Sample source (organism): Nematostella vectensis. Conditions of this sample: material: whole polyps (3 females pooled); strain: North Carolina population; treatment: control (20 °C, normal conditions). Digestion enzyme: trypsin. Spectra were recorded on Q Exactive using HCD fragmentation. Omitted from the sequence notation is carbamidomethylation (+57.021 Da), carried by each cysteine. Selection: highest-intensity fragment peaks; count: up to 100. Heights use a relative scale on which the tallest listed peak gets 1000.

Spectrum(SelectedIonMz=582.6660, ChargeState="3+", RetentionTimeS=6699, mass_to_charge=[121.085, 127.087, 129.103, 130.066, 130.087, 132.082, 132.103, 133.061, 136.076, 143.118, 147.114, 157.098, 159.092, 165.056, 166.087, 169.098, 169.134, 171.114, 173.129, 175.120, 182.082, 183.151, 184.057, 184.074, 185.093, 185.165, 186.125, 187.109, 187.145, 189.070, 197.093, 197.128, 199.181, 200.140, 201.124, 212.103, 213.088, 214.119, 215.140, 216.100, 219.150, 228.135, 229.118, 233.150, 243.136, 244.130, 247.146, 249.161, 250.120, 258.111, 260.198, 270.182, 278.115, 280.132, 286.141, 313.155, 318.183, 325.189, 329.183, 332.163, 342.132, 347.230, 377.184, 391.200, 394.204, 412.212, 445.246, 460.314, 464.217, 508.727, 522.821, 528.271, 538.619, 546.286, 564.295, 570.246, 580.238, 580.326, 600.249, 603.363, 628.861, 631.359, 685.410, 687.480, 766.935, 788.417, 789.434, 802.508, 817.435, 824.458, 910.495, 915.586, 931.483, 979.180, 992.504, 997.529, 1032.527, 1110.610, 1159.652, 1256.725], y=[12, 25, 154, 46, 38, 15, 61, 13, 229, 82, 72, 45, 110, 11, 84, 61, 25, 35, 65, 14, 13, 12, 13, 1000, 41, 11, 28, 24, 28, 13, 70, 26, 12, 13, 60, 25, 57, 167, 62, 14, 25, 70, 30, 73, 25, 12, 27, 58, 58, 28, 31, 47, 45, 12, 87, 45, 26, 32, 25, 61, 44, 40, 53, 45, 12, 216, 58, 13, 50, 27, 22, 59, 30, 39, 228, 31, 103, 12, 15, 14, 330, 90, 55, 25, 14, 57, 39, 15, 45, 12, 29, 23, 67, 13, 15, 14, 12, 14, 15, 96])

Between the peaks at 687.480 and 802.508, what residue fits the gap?
The spacing of 115.028 matches aspartate (D), whose residue mass is 115.027.

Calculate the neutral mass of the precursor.
Computed: 1744.976 Da. Method: (m/z − 1.00728) × 3.

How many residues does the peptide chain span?
15 amino acid residues.

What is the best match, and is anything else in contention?
VNYLPDELDKVISIK, 0.99

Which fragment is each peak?
628.861 = y11(2+), 136.076 = imm. Y, 214.119 = b2, 129.103 = y1-18, 1256.725 = y11, 147.114 = y1, 197.093 = b2-17, 685.410 = y12(2+), 377.184 = b3, 391.200 = int NYL, 342.132 = int PDE, 347.230 = y3, 130.087 = y1-17, 260.198 = y2, 570.246 = int PDELD, 186.125 = a2, 687.480 = y6, 915.586 = y8, 522.821 = y9(2+), 1159.652 = y10, 802.508 = y7, 766.935 = y13(2+), 460.314 = y4

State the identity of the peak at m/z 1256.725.
Ion: y11. m/z: 1256.725. Corresponds to the last 11 residues (PDELDKVISIK), charge 1+.

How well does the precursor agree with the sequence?
Theory gives m/z 582.6610; the error is then +8.6 ppm.